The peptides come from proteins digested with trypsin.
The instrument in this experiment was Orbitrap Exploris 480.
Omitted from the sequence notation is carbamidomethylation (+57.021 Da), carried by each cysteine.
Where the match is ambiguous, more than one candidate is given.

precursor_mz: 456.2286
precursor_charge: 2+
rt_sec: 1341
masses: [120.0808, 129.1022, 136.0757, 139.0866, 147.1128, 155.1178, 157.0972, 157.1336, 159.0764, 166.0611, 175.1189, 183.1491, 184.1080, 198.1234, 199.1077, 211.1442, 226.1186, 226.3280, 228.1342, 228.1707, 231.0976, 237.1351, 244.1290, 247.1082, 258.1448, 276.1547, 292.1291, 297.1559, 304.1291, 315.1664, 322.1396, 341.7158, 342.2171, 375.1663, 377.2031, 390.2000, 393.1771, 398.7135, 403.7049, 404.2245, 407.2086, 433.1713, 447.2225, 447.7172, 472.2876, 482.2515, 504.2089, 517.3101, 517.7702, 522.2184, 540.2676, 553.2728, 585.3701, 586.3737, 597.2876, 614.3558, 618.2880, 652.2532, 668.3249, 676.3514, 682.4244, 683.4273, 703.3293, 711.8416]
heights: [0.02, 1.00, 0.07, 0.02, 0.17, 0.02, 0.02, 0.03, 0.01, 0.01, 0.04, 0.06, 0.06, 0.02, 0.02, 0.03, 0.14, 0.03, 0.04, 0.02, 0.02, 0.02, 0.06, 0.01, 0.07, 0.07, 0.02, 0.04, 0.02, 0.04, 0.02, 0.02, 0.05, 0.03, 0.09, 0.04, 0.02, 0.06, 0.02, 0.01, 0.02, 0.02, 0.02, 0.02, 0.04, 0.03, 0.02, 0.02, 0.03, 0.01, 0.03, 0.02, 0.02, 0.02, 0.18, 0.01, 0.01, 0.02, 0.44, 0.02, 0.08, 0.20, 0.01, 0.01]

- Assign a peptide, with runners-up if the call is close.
  DKAGYTEK 99%

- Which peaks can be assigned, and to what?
  - 129.10: y1-H2O
- 136.08: imm(Y)
- 147.11: y1
- 226.12: b2-H2O
- 244.13: b2
- 258.14: y2-H2O
- 276.15: y2
- 292.13: internal-AGY
- 297.16: b3-H2O
- 304.13: internal-GYT-H2O
- 315.17: b3
- 322.14: internal-GYT
- 377.20: y3
- 390.20: y7-NH3^2
- 393.18: internal-AGYT
- 398.71: y7^2
- 447.22: precursor-H2O^2
- 447.72: precursor-NH3^2
- 540.27: y4
- 597.29: y5
- 618.29: b6-H2O
- 668.32: y6